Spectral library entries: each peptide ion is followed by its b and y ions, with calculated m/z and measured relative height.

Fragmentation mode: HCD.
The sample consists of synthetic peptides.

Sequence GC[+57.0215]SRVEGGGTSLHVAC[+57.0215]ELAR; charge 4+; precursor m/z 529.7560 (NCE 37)
175.12 215 (y1+)
218.06 122 (b2+)
231.10 68 (b4++)
246.16 76 (y2+)
359.24 144 (y3+)
461.19 191 (b4+)
478.24 295 (y8++)
488.28 109 (y4+)
534.78 39 (y9++)
560.26 54 (b5+)
578.30 77 (y10++)
628.82 56 (y11++)
633.65 179 (y18+++)
648.31 290 (y5+)
657.34 36 (y12++)
685.85 28 (y13++)
689.30 92 (b6+)
714.36 150 (y14++)
719.35 999 (y6+)
746.33 37 (b7+)
778.88 23 (y15++)
818.42 696 (y7+)
828.41 41 (y16++)
860.37 34 (b9+)
955.48 360 (y8+)
1068.56 44 (y9+)
1155.59 34 (y10+)

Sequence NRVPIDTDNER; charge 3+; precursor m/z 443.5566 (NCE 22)
175.12 120 (y1+)
185.61 47 (b3++)
234.14 553 (b4++)
271.15 76 (b2+)
290.68 42 (b5++)
304.16 41 (y2+)
317.64 164 (y5++)
348.20 98 (b6++)
370.22 999 (b3+)
375.16 89 (y6++)
398.72 87 (b7++)
418.20 228 (y3+)
467.27 50 (b4+)
480.23 45 (y8++)
513.25 47 (b9++)
529.76 22 (y9++)
533.23 345 (y4+)
580.36 254 (b5+)
634.28 416 (y5+)
695.38 215 (b6+)
749.31 653 (y6+)
862.39 27 (y7+)

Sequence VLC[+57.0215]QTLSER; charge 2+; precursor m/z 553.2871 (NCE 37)
175.12 178 (y1+)
213.16 171 (b2+)
252.64 4 (y4++)
304.16 43 (y2+)
367.20 4 (y6++)
373.19 62 (b3+)
391.19 242 (y3+)
447.21 72 (y7++)
503.75 8 (y8++)
504.28 214 (y4+)
602.30 4 (b5+)
605.33 554 (y5+)
715.38 88 (b6+)
733.38 490 (y6+)
802.41 17 (b7+)
893.41 999 (y7+)
1006.50 126 (y8+)